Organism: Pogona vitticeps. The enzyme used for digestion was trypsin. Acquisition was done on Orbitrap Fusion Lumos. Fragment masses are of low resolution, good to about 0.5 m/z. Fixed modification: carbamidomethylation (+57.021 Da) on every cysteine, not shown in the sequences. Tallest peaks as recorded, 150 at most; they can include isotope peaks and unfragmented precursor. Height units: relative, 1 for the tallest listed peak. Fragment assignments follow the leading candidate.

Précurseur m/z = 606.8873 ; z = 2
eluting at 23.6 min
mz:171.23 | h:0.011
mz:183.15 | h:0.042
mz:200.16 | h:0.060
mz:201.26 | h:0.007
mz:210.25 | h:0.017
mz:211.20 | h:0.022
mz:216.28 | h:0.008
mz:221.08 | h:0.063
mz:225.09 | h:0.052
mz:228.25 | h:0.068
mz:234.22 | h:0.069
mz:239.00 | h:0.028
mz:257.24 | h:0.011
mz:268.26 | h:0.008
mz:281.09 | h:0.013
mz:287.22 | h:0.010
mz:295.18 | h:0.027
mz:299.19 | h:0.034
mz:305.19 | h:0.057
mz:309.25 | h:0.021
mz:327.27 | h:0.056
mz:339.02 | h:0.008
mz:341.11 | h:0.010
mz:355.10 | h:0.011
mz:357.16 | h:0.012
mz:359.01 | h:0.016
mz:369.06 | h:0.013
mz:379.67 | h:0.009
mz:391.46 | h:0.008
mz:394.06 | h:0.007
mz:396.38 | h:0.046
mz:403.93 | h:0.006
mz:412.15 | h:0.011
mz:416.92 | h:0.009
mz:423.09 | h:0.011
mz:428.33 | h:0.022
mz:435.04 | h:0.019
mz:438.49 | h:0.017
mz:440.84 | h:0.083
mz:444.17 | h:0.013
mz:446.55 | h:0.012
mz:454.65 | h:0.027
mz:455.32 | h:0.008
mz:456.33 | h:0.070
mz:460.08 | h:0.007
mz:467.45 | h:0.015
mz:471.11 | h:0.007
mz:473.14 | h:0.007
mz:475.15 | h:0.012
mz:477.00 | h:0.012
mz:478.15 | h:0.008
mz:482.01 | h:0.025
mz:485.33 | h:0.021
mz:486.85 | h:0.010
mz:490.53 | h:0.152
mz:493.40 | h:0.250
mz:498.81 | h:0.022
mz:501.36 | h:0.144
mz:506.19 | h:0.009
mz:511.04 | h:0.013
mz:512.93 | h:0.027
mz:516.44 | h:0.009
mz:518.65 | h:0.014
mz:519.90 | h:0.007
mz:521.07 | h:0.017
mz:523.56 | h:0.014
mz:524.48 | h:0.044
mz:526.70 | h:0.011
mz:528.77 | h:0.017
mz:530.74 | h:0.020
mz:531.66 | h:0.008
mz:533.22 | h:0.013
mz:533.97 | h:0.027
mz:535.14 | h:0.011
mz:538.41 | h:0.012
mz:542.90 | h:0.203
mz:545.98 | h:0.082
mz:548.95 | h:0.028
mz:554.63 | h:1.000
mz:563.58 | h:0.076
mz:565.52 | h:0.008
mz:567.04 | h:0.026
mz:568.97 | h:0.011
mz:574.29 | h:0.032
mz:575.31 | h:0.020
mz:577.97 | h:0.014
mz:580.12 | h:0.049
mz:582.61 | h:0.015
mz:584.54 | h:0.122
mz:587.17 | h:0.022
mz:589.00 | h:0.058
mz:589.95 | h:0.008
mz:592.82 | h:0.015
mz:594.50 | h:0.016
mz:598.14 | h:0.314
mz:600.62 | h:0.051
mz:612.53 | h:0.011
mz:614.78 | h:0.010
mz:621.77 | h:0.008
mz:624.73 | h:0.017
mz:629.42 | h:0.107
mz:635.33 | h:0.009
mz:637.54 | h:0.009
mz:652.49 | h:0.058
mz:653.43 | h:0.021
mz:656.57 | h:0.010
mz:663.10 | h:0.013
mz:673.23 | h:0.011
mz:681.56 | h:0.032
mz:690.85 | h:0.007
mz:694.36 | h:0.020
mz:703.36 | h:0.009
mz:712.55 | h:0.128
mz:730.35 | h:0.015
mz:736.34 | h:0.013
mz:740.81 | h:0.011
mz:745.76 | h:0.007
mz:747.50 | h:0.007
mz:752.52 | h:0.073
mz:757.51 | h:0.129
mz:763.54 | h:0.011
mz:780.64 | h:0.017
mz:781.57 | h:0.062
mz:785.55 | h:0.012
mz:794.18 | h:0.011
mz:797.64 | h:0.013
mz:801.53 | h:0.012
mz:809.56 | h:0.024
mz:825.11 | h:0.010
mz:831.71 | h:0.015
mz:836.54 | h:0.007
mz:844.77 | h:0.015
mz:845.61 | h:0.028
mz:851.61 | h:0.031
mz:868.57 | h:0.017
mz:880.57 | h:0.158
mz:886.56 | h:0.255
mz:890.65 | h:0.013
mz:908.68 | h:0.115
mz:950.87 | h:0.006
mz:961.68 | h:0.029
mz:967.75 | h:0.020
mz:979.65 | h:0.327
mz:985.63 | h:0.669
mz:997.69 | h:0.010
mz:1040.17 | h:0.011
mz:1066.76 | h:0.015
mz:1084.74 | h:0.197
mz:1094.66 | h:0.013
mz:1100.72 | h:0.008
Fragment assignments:
- y2, 234.22
- y6, 629.42
- y7, 757.51
- b4, 456.33
- b5, 584.54
- b6, 681.56
- b8, 851.61
- b9, 979.65
- b9²⁺, 490.53
- b9-H2O, 961.68
- a4, 428.33
- a7, 752.52
- precursor-H2O²⁺, 598.14
Top hit: VVEKKPVAKSK
Conf.: uncertain, 55%
Also possible: VVKEKPVAKSK, uncertain, 40%
Measured neutral mass: 1211.760 Da